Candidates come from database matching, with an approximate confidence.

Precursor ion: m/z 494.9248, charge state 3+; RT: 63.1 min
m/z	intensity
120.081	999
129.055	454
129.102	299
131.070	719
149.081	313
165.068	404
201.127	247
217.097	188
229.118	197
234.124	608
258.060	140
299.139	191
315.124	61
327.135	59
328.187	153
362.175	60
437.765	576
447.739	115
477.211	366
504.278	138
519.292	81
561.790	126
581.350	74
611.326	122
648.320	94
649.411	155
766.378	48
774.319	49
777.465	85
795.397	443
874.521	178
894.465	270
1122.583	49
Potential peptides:
1. NFVDIVFERESK | 0.99
Molecular formula: C67H103N17O21
Theoretical neutral mass: 1481.7514 Da
Cleavages seen: 7 of 11
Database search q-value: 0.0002
From protein: Myosin-A (MyoA, Q8IDR3)
Protein's organism: Plasmodium falciparum
Peak identities: 120.081 imm(F); 129.102 y1-H2O; 234.124 a2; 328.187 int. VDI; 447.739 y7^2; 504.278 y8^2; 519.292 y4; 561.790 y9^2; 611.326 y10^2; 648.320 y5; 795.397 y6; 894.465 y7; 1122.583 y9

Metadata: Sample source (organism): Plasmodium falciparum 3D7. The sample: strain: 3D7. Proteins were cut into peptides with trypsin. Fragmentation: HCD; instrument: Q Exactive HF-X.